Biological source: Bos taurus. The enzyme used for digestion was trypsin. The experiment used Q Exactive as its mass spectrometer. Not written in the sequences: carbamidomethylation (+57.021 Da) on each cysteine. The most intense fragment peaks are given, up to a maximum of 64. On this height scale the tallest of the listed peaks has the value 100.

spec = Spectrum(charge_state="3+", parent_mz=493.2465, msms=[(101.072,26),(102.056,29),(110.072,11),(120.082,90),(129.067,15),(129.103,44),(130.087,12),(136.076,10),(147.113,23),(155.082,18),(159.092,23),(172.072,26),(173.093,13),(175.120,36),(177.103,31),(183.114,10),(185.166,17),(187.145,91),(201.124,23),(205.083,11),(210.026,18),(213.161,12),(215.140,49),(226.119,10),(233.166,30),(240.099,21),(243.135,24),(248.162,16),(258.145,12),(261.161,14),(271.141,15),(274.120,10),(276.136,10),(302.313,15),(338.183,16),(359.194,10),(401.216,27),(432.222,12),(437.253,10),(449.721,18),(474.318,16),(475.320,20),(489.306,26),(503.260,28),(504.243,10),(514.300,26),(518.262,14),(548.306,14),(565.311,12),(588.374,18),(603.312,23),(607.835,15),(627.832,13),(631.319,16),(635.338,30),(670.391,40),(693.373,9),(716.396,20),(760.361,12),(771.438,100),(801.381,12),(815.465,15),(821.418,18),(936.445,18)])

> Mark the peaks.
147.113 y1, 548.306 y5, 635.338 y6, 821.418 y7, 936.445 y8, 518.262 y9^2, 129.103 y1-H2O, 130.087 y1-NH3, 201.124 y2-NH3, 102.056 a1, 173.093 a2, 159.092 immonium W

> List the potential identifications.
1. EALEVDWSSDKAK (very strong, 98%)

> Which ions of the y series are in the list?
y1, y5, y6, y7, y8 and y9.